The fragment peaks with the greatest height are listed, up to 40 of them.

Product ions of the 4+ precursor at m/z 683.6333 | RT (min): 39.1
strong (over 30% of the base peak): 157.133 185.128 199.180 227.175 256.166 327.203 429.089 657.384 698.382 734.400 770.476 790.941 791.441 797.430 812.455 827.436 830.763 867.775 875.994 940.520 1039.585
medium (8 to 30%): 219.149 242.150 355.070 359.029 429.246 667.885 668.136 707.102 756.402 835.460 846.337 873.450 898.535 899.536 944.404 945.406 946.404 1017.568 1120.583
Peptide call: ALAAVSGGAPSVGIIASNGVVIATENKHK, very likely, 90%
PTMs: none
Elemental formula: C119H203N35O38
Calculated monoisotopic mass: 2730.5028 Da
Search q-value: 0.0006
From protein: Proteasome subunit alpha type-2 (Prosalpha2, P40301)
Position in protein: 25-53
Organism: Drosophila melanogaster
Stretches of unproven order: A1-L2, V5-A9, P10-V12, G13-I14, A16-V20, T24-K29
Ion assignments:
1039.585  y9
734.400  y14++
827.436  y7
791.441  y15++ isotope
940.520  y8
790.941  y15++
185.128  b2
875.994  y17++
157.133  a2
256.166  b3
327.203  b4
698.382  b9
242.150  int AAV
756.402  y6
1017.568  y20++

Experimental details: Sample source (organism): Drosophila melanogaster. Experimental condition: material: ovary; genotype: transgenic Zucchini-TurboID; treatment: bait: Zucchini-TurboID; extract: streptavidin-enriched biotinylated peptides. The digestion used trypsin. Instrument used: Orbitrap Eclipse. Fragmentation used: HCD.